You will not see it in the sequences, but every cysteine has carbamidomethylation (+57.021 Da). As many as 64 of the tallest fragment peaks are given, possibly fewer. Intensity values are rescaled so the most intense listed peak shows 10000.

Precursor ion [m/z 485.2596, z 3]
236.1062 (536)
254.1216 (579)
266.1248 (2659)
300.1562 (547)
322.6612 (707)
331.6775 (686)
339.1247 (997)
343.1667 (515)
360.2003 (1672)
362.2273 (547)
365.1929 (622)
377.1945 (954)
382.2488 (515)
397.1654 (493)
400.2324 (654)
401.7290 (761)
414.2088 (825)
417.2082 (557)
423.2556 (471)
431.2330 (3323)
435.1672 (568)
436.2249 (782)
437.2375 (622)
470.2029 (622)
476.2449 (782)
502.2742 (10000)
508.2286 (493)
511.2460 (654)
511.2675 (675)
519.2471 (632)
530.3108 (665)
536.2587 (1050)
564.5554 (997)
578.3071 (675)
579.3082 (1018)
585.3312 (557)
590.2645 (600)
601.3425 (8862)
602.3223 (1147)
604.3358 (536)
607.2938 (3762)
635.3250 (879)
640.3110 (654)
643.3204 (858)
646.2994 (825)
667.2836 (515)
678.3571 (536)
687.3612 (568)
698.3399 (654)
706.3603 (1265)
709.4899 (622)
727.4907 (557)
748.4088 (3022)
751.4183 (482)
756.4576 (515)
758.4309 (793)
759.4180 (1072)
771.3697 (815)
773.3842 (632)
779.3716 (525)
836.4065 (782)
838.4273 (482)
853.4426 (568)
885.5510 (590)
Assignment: GHAVANGVFVAAANR (prob. 99%)
Calculated mass: 1452.7586 Da; Precursor error: -1.1 ppm; Order taken from the database: G1-A3, N6-G7, A13-R15
Fragment annotation: 360.20: y3, 431.23: y4, 502.27: y5, 601.34: y6, 748.41: y7, 266.12: b3, 365.19: b4, 436.22: b5, 607.29: b7, 706.36: b8, 853.44: b9, 343.17: y3-NH3, 414.21: y4-NH3, 590.26: b7-NH3, 836.41: b9-NH3

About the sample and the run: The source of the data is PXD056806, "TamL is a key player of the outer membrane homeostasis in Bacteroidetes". Source species: Flavobacterium johnsoniae. Sample conditions: medium: CYE medium. Digestion was done with trypsin. MS/MS acquired on timsTOF Pro.